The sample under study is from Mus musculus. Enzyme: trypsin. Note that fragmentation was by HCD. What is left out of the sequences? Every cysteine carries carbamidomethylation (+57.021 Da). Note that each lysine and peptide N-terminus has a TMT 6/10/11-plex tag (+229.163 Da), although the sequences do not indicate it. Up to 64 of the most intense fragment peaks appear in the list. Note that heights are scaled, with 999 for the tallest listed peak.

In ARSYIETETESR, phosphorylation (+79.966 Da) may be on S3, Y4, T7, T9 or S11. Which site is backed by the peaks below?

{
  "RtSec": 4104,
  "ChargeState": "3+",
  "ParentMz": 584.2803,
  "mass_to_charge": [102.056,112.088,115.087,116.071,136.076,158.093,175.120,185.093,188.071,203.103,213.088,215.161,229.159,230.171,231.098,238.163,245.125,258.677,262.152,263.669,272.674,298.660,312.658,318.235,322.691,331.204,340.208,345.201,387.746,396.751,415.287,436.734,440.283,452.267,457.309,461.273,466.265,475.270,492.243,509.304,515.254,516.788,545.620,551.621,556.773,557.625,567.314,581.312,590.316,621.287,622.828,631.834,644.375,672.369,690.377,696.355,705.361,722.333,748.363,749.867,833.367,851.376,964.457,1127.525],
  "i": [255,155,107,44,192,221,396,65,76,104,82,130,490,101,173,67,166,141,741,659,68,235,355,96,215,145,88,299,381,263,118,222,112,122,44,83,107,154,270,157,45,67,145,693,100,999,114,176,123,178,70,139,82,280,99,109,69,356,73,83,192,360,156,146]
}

Putting the modification on S3 matches b3^2 at 312.658 and y9 at 1127.525; putting it on Y4 does not. b3^2 at 312.658, y6 at 722.333 and y7 at 851.376: consistent with S3, not with T7. S3 accounts for b3^2 at 312.658, y6 at 722.333 and y7 at 851.376, which T9 cannot do. The modification lies on S3, hence ARS[+79.9663]YIETETESR.

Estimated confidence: confident
Marked peaks: E immonium (102.056), R-NH3 immonium (112.088), Y immonium (136.076), y1-NH3 (158.093), y1 (175.120), ET-CO internal (203.103), ET-H2O internal (213.088), b2^2 (229.159), cleaved tag (230.171), ET internal (231.098), y2-NH3 (245.125), y2 (262.152), b3-H3PO4^2 (263.669), b3^2 (312.658), b4-H3PO4^2 (345.201), b2-NH3 (440.283), b2 (457.309), b6-H3PO4^2 (466.265), y4 (492.243), b6^2 (515.254), b7-H3PO4^2 (516.788), precursor-H3PO4^3 (551.621), b7-H2O^2 (556.773), b8-H3PO4^2 (581.312), y5 (621.287), b9-H3PO4^2 (631.834), b10-H3PO4^2 (696.355), y6 (722.333), y7-H2O (833.367), y7 (851.376), y8 (964.457), y9 (1127.525)